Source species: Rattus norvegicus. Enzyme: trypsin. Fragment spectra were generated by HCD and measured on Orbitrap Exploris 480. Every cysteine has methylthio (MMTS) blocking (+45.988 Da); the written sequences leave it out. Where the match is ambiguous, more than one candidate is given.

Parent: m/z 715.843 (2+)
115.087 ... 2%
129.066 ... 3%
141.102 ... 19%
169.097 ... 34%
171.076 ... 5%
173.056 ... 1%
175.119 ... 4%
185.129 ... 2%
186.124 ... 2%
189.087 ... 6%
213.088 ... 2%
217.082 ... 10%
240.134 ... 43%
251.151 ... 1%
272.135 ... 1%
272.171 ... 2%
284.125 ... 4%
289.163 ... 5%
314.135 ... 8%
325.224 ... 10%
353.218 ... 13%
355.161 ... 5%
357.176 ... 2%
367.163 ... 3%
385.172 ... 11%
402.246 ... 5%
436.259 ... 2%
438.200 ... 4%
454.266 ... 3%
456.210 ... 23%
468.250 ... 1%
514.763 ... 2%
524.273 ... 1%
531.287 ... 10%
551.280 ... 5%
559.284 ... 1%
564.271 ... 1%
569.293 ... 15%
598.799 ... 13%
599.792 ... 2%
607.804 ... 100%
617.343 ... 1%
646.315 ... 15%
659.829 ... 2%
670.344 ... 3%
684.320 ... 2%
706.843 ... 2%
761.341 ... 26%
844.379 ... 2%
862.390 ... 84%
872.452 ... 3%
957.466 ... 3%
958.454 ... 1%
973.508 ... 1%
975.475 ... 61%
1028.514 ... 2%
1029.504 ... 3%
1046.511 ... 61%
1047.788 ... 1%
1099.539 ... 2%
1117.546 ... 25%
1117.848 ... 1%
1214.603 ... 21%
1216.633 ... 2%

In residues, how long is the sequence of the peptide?
It contains 13 residues.

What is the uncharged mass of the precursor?
Applying (m/z − 1.00728) × 2 yields 1429.671 Da.

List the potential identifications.
TDPAALTDDEINR - confident, 99%

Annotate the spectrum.
* 141.102 = int(PA-28)
* 169.097 = int(PA)
* 175.119 = y1
* 185.129 = int(AL)
* 189.087 = a2
* 213.088 = int(DP)
* 217.082 = b2
* 240.134 = int(PAA)
* 272.135 = y2-17
* 284.125 = int(DPA)
* 289.163 = y2
* 314.135 = b3
* 353.218 = int(PAAL)
* 355.161 = int(DPAA)
* 357.176 = a4
* 367.163 = b4-18
* 385.172 = b4
* 402.246 = y3
* 438.200 = b5-18
* 454.266 = int(PAALT)
* 456.210 = b5
* 531.287 = y4
* 551.280 = b6-18
* 559.284 = y10^2
* 569.293 = b6
* 598.799 = y11-18^2
* 607.804 = y11^2
* 646.315 = y5
* 670.344 = b7
* 706.843 = parent-18^2
* 761.341 = y6
* 844.379 = y7-18
* 862.390 = y7
* 957.466 = y8-18
* 958.454 = y8-17
* 975.475 = y8
* 1046.511 = y9
* 1099.539 = y10-18
* 1117.546 = y10
* 1214.603 = y11

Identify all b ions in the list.
b2, b3, b4, b5, b6 and b7.

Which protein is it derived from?
C-1-tetrahydrofolate synthase, cytoplasmic (Mthfd1, P27653), residues 505 to 517; it is shared, with other genes numbering 1.